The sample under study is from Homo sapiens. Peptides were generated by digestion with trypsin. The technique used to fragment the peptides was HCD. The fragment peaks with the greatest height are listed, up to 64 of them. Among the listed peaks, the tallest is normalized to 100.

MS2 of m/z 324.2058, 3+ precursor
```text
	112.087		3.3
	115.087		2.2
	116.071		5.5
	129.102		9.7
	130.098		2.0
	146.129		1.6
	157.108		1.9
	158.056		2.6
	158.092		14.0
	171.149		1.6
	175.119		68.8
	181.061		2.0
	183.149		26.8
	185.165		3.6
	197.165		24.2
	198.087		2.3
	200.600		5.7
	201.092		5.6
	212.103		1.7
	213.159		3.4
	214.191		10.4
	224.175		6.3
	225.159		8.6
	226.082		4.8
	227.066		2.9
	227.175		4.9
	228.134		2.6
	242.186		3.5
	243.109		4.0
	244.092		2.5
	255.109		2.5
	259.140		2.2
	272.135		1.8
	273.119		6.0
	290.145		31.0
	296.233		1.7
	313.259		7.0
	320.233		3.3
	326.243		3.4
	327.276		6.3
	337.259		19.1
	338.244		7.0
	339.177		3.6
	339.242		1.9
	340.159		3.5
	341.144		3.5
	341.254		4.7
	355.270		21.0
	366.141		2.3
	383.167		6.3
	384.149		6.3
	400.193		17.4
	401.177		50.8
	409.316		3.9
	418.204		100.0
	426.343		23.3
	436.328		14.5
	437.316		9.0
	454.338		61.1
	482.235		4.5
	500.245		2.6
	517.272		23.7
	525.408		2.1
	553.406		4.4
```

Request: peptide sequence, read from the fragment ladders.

Neutral precursor mass: 969.596 Da, from m/z 324.2058 at charge 3+.

For the y series, read from the C-terminus and start from water plus a proton (19.018):
y1 175.119: +156.101 = R
y2 290.145: +115.026 = D
y3 418.204: +128.059 = Q
y4 517.272: +99.068 = V
Subtract the last y ion from the whole peptide (MH+): 453.33 = an open gap

Start at 1.007 (a proton) and follow the b series from the N-terminus:
b2 242.186: +241.179 = a gap (could be K + L/I, in either order)
b3 355.270: +113.084 = L/I
b4 454.338: +99.068 = V
b5 553.406: +99.068 = V
Gap from the last b ion to MH+ - H2O: 399.19 = an open gap

Combined: (241.179 Da)LVVQDR. These steps give only the mass of each gap. L is written for L/I.

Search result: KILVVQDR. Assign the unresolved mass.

KI accounts for the 241.179 gap (calc. 241.179).
Total: 969.597 Da calculated, 969.596 Da from the precursor.

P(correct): 0.99
Labelled peaks: [(175.119, "y1"), (290.145, "y2"), (418.204, "y3"), (517.272, "y4"), (259.140, "y4²⁺"), (242.186, "b2"), (355.270, "b3"), (454.338, "b4"), (553.406, "b5"), (157.108, "y1-H2O"), (158.092, "y1-NH3"), (272.135, "y2-H2O"), (273.119, "y2-NH3"), (400.193, "y3-H2O"), (401.177, "y3-NH3"), (200.600, "y3-H2O²⁺"), (201.092, "y3-NH3²⁺"), (500.245, "y4-NH3"), (224.175, "b2-H2O"), (225.159, "b2-NH3"), (337.259, "b3-H2O"), (338.244, "b3-NH3"), (436.328, "b4-H2O"), (437.316, "b4-NH3"), (214.191, "a2"), (327.276, "a3"), (426.343, "a4"), (525.408, "a5"), (185.165, "LV-CO internal"), (213.159, "LV internal"), (227.175, "IL internal"), (228.134, "VQ internal"), (244.092, "QD internal"), (326.243, "ILV internal"), (112.087, "imm R-NH3")]